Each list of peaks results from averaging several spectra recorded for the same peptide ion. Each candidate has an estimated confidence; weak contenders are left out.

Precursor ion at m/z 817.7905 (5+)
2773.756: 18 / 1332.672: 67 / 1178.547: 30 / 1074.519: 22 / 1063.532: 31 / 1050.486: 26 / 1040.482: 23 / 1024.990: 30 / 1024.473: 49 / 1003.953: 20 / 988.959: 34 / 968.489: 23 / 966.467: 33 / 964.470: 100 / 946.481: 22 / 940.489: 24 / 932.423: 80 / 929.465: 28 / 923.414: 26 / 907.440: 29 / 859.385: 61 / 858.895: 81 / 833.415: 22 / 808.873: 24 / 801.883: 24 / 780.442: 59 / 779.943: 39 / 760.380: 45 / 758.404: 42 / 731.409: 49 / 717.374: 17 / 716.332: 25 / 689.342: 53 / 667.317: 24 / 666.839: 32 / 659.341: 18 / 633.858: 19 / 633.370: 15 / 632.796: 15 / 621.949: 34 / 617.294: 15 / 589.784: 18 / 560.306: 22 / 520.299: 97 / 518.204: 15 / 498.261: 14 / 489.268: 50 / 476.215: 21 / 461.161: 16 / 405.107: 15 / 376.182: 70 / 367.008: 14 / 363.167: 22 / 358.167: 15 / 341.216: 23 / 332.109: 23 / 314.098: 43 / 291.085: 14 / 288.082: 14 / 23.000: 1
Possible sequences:
  AADNKKPVNSWTC[Carbamidomethyl]EDFLAVDESFQPTAVGFAEALNN[Deamidated]K (60%)
  AADNKKPVNSWTC[Carbamidomethyl]EDFLAVDESFQPTAVGFAEALN[Deamidated]NK (25%)
These differ only in where the modification sits.
Annotated peaks, assuming the first: 964.470 = y9, 858.895 = b15++, 932.423 = b16++, 376.182 = y3, 1332.672 = y13, 859.385 = b15++ M+1, 689.342 = y6, 489.268 = y4, 1024.473 = b18++, 760.380 = y7, 314.098 = int(DES-H2O), 988.959 = b17++, 621.949 = b16+++, 666.839 = y13++, 1063.532 = y10, 1024.990 = b18++ M+1, 907.440 = y8, 923.414 = b16-H2O++, 716.332 = b19+++, 332.109 = int(DES), 946.481 = y9-H2O, 363.167 = int(SFQ), 560.306 = y5, 405.107 = int(C[Carbamidomethyl]ED), 358.167 = y3-H2O

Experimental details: Sample organism: Escherichia coli. The spectra were recorded with HCD fragmentation.